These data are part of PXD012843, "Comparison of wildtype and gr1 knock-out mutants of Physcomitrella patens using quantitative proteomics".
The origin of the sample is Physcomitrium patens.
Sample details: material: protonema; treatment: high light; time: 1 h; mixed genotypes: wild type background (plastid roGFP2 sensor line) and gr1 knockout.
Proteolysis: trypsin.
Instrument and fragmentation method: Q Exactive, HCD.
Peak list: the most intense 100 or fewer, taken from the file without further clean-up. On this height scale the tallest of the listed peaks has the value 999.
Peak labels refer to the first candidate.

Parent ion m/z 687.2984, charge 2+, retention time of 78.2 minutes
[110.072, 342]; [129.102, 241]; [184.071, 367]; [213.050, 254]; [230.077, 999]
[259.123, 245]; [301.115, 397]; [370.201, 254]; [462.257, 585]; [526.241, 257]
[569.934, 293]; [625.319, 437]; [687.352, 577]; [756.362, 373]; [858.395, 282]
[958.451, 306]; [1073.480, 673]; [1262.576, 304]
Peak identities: y4 (462.257) | y5 +Y (625.319) | y6 +M (756.362) | y8 +TT (958.451) | y9 +D (1073.480) | b2 +ND (230.077) | b3 +A (301.115) | y1-18 (129.102) | b2-17 (213.050)
Top candidate: NDADTTMYSVEK
Assignment confidence: secure
Modifications: none; Chemical formula: C56H88N14O24S; Theoretical neutral mass: 1372.5817 Da; Precursor mass error: +0.4 ppm; Share of listed intensity explained: 59%; Measured neutral mass: 1372.582 Da; Stretches of unproven order: N1-D2, S9-K12